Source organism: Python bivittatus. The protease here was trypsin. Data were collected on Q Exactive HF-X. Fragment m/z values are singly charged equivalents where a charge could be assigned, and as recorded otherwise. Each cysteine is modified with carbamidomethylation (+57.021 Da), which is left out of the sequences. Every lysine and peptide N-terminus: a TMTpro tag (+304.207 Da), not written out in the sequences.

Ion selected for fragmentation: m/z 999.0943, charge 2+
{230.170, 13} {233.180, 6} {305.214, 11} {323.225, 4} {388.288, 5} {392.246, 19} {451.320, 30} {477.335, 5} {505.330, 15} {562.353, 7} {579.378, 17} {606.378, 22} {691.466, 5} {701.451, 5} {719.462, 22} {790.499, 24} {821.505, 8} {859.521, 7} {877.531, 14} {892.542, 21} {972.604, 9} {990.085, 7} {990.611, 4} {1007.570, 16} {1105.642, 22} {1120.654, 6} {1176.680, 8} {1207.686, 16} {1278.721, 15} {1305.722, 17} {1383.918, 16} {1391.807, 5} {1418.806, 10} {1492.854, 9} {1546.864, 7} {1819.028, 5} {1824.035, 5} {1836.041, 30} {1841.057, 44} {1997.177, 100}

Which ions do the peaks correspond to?
305.214 [cleaved tag], 392.246 [b1], 451.320 [y1], 477.335 [a2], 505.330 [b2], 562.353 [y2-17], 579.378 [y2], 606.378 [b3], 691.466 [a4], 701.451 [b4-18], 719.462 [b4], 790.499 [b5], 821.505 [y4], 859.521 [b6-18], 877.531 [b6], 892.542 [y5], 972.604 [b7-18], 990.085 [precursor-18(2+)], 990.611 [b7], 1007.570 [y6], 1105.642 [b8], 1120.654 [y7], 1176.680 [b9], 1207.686 [y8], 1278.721 [y9], 1305.722 [b10], 1391.807 [y10], 1418.806 [b11], 1492.854 [y11], 1546.864 [b12], 1997.177 [precursor]

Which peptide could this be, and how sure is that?
SITLASIDAELQK 99%

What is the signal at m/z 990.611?
Assignment for m/z 990.611: b7, i.e. the first 7 residues (SITLASI), charge 1+.

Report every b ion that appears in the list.
b1, b2, b3, b4, b5, b6, b7, b8, b9, b10, b11 and b12.